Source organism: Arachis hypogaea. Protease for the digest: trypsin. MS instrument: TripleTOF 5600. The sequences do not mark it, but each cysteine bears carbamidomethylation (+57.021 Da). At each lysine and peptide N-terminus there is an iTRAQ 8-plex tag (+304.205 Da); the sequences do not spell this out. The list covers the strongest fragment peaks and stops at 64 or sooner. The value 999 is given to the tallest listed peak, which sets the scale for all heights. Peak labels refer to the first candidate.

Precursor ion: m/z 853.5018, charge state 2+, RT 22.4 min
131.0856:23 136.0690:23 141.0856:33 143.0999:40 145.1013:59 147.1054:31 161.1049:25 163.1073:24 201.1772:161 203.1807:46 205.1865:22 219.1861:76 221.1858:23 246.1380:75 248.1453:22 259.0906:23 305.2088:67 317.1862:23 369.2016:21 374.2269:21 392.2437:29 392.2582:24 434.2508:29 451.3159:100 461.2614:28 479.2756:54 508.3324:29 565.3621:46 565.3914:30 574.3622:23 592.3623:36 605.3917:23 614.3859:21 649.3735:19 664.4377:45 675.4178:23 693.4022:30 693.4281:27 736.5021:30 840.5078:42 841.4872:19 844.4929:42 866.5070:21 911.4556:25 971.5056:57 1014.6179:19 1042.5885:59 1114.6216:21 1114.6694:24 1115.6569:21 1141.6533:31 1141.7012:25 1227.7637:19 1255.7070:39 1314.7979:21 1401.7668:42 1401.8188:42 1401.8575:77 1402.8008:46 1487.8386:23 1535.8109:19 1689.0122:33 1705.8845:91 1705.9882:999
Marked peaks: y1 +K 451.3159; y2 +N 565.3621; y3 +V 664.4377; y5 +MA 866.5070; y7 +TF 1114.6216; b1 +S 392.2437; b2 +S 479.2756; b3 +L 592.3623; b4 +T 693.4022; b6 +FM 971.5056; b2-H2O 461.2614; parent-H2O++ 844.4929
Call: SSLTFMAVNK (very strong, 99%)
PTMs: only the fixed ones; Elemental formula: C62[13C]14H128N18[15N]2O21S; Bonds covered: 9 of 9; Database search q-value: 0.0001; Order taken from the database: none